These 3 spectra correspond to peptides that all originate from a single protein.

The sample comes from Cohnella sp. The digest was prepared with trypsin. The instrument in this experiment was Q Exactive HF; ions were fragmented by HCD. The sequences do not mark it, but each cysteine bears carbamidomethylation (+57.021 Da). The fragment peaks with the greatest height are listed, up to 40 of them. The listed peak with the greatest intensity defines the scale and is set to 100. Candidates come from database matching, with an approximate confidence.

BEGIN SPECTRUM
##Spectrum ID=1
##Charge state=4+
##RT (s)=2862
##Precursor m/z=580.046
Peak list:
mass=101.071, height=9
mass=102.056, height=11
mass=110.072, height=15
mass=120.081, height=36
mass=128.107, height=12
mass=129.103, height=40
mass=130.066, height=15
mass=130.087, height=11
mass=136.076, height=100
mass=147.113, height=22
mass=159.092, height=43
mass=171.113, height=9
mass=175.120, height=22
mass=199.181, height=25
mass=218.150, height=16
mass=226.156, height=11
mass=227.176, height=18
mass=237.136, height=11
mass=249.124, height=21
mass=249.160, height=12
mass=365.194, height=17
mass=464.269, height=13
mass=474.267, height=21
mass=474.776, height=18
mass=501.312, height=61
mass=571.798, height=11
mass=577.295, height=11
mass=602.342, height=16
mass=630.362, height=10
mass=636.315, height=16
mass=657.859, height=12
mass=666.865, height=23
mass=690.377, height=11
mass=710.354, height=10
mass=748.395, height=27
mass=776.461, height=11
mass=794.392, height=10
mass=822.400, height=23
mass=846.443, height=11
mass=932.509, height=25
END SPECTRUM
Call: VHQVDGWYESDPKLQAFVAK - 0.99
Identified fragments:
y1	147.113
y2	218.150
y7	776.461
y9 2+	501.312
y11 2+	602.342
y12 2+	666.865
y13 2+	748.395
b2	237.136
b3	365.194
b4	464.269
b6	636.315
b7	822.400
y1-H2O	129.103
y1-NH3	130.087
y12-H2O 2+	657.859
a7	794.392
internal VA	171.113
internal PK	226.156
imm. Q	101.071
imm. E	102.056
imm. H	110.072
imm. F	120.081
imm. Y	136.076
imm. W	159.092

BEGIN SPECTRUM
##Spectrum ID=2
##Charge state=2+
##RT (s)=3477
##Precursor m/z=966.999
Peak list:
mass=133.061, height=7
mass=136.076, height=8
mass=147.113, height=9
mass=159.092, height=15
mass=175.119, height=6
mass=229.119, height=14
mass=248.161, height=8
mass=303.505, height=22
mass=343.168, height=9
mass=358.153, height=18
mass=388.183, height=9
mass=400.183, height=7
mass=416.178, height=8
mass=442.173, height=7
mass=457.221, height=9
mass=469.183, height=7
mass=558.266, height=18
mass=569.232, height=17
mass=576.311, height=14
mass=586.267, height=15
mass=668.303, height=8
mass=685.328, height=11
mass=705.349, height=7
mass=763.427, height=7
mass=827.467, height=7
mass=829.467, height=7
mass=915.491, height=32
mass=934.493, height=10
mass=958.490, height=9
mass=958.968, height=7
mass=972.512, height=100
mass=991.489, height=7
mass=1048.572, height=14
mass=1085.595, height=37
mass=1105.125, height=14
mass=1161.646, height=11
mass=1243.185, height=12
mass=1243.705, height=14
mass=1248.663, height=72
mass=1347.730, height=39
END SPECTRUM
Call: VENGWVYLGPLESNTRV - 0.99
Identified fragments:
y5	576.311
y6	705.349
y8	915.491
y9	972.512
y10	1085.595
y11	1248.663
y12	1347.730
b2	229.119
b4	400.183
b5	586.267
b6	685.328
b5-NH3	569.232
b6-NH3	668.303
a5	558.266
prec-NH3 2+	958.490
internal NGW	358.153
internal NGWV	457.221
imm. Y	136.076
imm. W	159.092

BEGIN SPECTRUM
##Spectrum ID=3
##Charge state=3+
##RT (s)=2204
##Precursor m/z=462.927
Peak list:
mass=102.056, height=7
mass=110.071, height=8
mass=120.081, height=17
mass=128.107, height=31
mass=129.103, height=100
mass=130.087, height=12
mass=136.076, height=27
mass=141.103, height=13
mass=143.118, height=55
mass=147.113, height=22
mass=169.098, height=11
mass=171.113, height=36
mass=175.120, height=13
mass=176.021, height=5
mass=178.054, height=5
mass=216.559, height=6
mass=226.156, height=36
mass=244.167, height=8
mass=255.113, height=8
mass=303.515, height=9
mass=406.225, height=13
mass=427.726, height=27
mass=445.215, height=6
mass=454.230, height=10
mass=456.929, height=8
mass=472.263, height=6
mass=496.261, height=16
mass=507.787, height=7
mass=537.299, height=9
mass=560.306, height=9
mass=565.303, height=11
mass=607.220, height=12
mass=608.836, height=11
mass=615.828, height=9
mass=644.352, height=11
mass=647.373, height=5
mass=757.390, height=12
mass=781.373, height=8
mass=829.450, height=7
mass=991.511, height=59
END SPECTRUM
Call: VAPKPLDEYQVK - 0.99
Identified fragments:
y1	147.113
y4	537.299
y6	781.373
y8	991.511
y8 2+	496.261
y9 2+	560.306
y10 2+	608.836
y10 3+	406.225
y11 2+	644.352
b2	171.113
y1-H2O	129.103
y1-NH3	130.087
a2	143.118
prec-H2O 3+	456.929
internal AP-CO	141.103
internal AP	169.098
internal PK	226.156
imm. E	102.056
imm. Y	136.076

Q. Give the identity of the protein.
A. Ubiquinol-cytochrome c reductase iron-sulfur subunit (KB449_11080, A0ABT6TFA3, Cohnella hashimotonis).

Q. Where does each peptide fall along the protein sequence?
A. VHQVDGWYESDPKLQAFVAK (81-100), VAPKPLDEYQVK (149-160), VENGWVYLGPLESNTRV (161-177).

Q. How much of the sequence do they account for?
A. Of 177 residues, they cover 49 (28%).